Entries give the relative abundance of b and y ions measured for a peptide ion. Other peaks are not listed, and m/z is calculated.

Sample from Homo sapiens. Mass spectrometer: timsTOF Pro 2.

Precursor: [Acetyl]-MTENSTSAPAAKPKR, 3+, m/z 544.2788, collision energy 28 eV
    275.1060	350 "b(2)"
    335.7216	432 "y(6)²⁺"
    384.2480	373 "y(7)²⁺"
    400.2667	492 "y(3)"
    404.1486	604 "b(3)"
    419.7665	171 "y(8)²⁺"
    463.2825	477 "y(9)²⁺"
    513.8063	336 "y(10)²⁺"
    518.1915	82 "b(4)"
    528.3616	410 "y(4)"
    557.3224	403 "y(11)²⁺"
    599.3987	611 "y(5)"
    605.2236	328 "b(5)"
    614.3439	716 "y(12)²⁺"
    670.4359	157 "y(6)"
    678.8651	246 "y(13)²⁺"
    729.3890	313 "y(14)²⁺"
    767.4886	999 "y(7)"
    838.5258	455 "y(8)"
    925.5578	298 "y(9)"
    1026.6055	82 "y(10)"
    1113.6375	276 "y(11)"

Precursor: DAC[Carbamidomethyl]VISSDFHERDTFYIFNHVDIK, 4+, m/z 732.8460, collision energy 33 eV
    260.1969	254 "y(2)"
    347.1020	726 "b(3)"
    446.1704	999 "b(4)"
    474.2922	104 "y(4)"
    493.2769	594 "y(8)²⁺"
    559.2545	254 "b(5)"
    574.8086	94 "y(9)²⁺"
    611.3511	490 "y(5)"
    872.4625	236 "y(7)"
    967.4814	94 "y(15)²⁺"
    972.4150	207 "b(16)²⁺"
    1098.5291	104 "y(17)²⁺"
    1148.6099	226 "y(9)"
    1242.1031	547 "y(20)²⁺"

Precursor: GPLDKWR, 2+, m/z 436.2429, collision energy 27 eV
    175.1190	86 "y(1)"
    361.1983	272 "y(2)"
    383.1925	141 "b(4)"
    489.2932	999 "y(3)"
    511.2875	208 "b(5)"
    604.3202	544 "y(4)"
    717.4042	490 "y(5)"
    814.4570	93 "y(6)"

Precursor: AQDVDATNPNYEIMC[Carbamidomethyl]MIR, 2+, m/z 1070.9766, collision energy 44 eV
    288.2030	385 "y(2)"
    315.1299	799 "b(3)"
    414.1983	171 "b(4)"
    529.2253	300 "b(5)"
    600.2624	457 "b(6)"
    701.3101	642 "b(7)"
    710.3146	999 "y(5)"
    815.3530	328 "b(8)"
    823.3987	514 "y(6)"
    952.4413	528 "y(7)"
    1026.4487	557 "b(10)"
    1326.6003	342 "y(10)"
    1431.6387	300 "b(13)"
    1440.6432	143 "y(11)"

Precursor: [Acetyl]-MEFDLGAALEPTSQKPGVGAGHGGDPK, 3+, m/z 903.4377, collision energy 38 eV
    244.1656	387 "y(2)"
    303.1009	709 "b(2)"
    450.1693	440 "b(3)"
    565.1963	462 "b(4)"
    588.8096	580 "y(13)²⁺"
    667.3158	107 "y(7)"
    678.2803	623 "b(5)"
    735.3018	140 "b(6)"
    795.3744	398 "y(9)"
    795.4052	516 "y(17)²⁺"
    806.3389	311 "b(7)"
    830.8980	462 "b(15)²⁺"
    859.9265	999 "y(18)²⁺"
    877.3760	301 "b(8)"
    894.4428	150 "y(10)"
    916.4685	623 "y(19)²⁺"
    951.4643	870 "y(11)"
    951.9871	784 "y(20)²⁺"
    987.5056	118 "y(21)²⁺"
    990.4601	107 "b(9)"
    1016.0164	226 "y(22)²⁺"
    1021.4986	526 "b(20)²⁺"
    1048.5171	215 "y(12)"
    1072.5583	526 "y(23)²⁺"
    1119.5027	236 "b(10)"
    1130.0719	107 "y(24)²⁺"
    1203.6061	612 "y(25)²⁺"
    1233.0737	258 "b(25)²⁺"

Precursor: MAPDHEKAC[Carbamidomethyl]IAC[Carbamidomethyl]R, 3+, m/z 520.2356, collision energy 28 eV
    406.1867	485 "y(3)"
    439.7204	328 "y(7)²⁺"
    504.2417	342 "y(8)²⁺"
    519.2708	999 "y(4)"
    572.7711	742 "y(9)²⁺"
    630.2846	714 "y(10)²⁺"
    678.8110	500 "y(11)²⁺"
    679.3015	342 "y(5)"
    714.3295	571 "y(12)²⁺"
    750.3386	385 "y(6)"
    878.4335	371 "y(7)"
    1007.4761	585 "y(8)"
    1144.5350	614 "y(9)"

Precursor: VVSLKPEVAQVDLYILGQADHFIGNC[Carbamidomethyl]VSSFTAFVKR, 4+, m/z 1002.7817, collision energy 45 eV
    199.1441	413 "b(2)"
    399.2602	562 "b(4)"
    462.2816	115 "b(9)²⁺"
    478.2716	241 "y(8)²⁺"
    521.7877	287 "y(9)²⁺"
    526.3110	792 "b(10)²⁺"
    527.3552	356 "b(5)"
    549.3508	781 "y(4)"
    571.3218	241 "y(10)²⁺"
    575.8452	253 "b(11)²⁺"
    620.3879	505 "y(5)"
    624.4079	299 "b(6)"
    633.3586	528 "b(12)²⁺"
    651.3372	735 "y(11)²⁺"
    689.9006	482 "b(13)²⁺"
    708.3586	505 "y(12)²⁺"
    721.4355	241 "y(6)"
    736.8694	138 "y(13)²⁺"
    771.4323	287 "b(14)²⁺"
    793.4114	115 "y(14)²⁺"
    852.5189	115 "b(8)"
    866.9456	528 "y(15)²⁺"
    868.5040	448 "y(7)"
    923.5560	115 "b(9)"
    935.4750	562 "y(16)²⁺"
    955.5359	115 "y(8)"
    992.9885	264 "y(17)²⁺"
    1042.5680	907 "y(9)"
    1051.6146	115 "b(10)"
    1092.5364	126 "y(19)²⁺"
    1121.0471	287 "y(20)²⁺"
    1138.6179	517 "b(21)²⁺"
    1141.6365	276 "y(10)"
    1150.6830	299 "b(11)"
    1177.5891	999 "y(21)²⁺"
    1234.1312	321 "y(22)²⁺"
    1265.7100	321 "b(12)"
    1268.6941	356 "b(23)²⁺"
    1297.2048	138 "b(24)²⁺"
    1315.6628	230 "y(23)²⁺"
    1354.2263	115 "b(25)²⁺"
    1378.7941	425 "b(13)"
    1415.7100	241 "y(12)"
    1429.7184	425 "y(25)²⁺"
    1472.7314	115 "y(13)"
    1585.8156	149 "y(14)"

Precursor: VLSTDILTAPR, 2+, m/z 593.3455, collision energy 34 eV
    272.1717	95 "y(2)"
    343.2088	504 "y(3)"
    444.2565	380 "y(4)"
    516.2664	228 "b(5)"
    557.3406	999 "y(5)"
    670.4246	447 "y(6)"
    785.4516	95 "y(7)"
    886.4993	209 "y(8)"
    973.5313	447 "y(9)"
    1086.6154	276 "y(10)"